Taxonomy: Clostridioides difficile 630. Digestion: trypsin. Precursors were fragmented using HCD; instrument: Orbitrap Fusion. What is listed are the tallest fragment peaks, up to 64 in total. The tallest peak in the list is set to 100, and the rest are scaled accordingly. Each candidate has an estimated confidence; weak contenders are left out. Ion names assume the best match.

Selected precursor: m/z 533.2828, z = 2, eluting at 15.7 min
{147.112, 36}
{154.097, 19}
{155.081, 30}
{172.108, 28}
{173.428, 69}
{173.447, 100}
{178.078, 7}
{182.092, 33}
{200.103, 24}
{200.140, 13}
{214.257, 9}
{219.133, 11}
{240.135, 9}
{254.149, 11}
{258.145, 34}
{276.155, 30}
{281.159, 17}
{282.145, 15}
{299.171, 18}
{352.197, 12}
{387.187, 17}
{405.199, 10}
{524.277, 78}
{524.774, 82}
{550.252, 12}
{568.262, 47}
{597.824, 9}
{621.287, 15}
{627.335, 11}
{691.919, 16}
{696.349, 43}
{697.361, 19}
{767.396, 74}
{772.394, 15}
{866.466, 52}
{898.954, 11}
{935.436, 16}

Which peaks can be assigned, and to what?
y1 +K (147.112), y2 +E (276.155), y3 +E (405.199), y4 +Y (568.262), y5 +K (696.349), y6 +A (767.396), y7 +V (866.466), b2 +QA (200.103), b3 +V (299.171), y2-18 (258.145), y3-18 (387.187), y4-18 (550.252), b2-18 (182.092), b3-18 (281.159), b3-17 (282.145), b4-18 (352.197), b7-18 (772.394), a2 (172.108), p-18^2 (524.277), p-17^2 (524.774), internal-AK (200.140)

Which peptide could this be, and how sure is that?
1) QAVAKYEEK, 0.99

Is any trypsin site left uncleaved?
Missed cleavages: 1; C-terminal to K5.

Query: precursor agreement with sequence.
Referenced to the computed m/z of 533.2824, the error is +0.8 ppm.

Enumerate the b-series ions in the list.
b2 and b3.

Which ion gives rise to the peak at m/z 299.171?
Peak at m/z 299.171, assigned b3: the first 3 residues (QAV), charge 1+.